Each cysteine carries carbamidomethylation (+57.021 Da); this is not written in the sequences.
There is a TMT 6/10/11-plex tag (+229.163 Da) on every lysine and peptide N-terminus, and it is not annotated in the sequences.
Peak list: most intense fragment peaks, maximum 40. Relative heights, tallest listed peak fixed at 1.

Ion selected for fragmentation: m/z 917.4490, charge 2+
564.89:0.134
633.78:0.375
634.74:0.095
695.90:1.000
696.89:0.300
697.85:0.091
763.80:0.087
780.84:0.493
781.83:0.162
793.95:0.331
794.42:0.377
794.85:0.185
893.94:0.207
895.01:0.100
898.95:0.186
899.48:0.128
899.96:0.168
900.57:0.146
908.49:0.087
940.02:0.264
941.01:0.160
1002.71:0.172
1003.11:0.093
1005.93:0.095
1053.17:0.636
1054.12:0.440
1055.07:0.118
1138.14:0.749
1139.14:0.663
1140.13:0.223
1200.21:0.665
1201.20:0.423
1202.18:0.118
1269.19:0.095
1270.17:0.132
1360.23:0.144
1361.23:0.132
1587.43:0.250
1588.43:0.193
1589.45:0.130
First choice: FSTMPFLFCNINN - 99%
Mods: only the fixed ones | Calculated monoisotopic mass: 1832.8793 Da | Protein match: Collagen alpha-1(IV) chain (COL4A1, P02462) | Protein positions: 1497-1509 | Taxon: Homo sapiens | Precursor neutral mass: 1832.883 Da | Cleavage: one end was not made by the enzyme | Order not shown by the fragments: F1-T3, P5-F6, N10-I11
Explained peaks: 695.90 b4, 1138.14 y9, 1200.21 b8, 1139.14 y9 iso1, 1053.17 b7, 780.84 y6, 1054.12 b7 iso1, 1201.20 b8 iso1, 633.78 y5, 696.89 b4 iso1, 940.02 b6, 1587.43 b11, 893.94 y7, 1588.43 b11 iso1, 781.83 y6 iso1, 941.01 b6 iso1, 1360.23 b9, 564.89 b3, 1361.23 b9 iso1, 895.01 y7 iso1, 634.74 y5 iso1, 1269.19 y10

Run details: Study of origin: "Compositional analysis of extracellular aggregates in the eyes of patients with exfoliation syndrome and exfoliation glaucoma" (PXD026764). Material from Homo sapiens was analysed. Sample conditions: material: lens capsule; fraction: 40% acetonitrile elution step. Digestion protease: trypsin. Fragmentation: CID; instrument: Orbitrap Fusion. The fragment scans are low resolution (about ±0.5 m/z).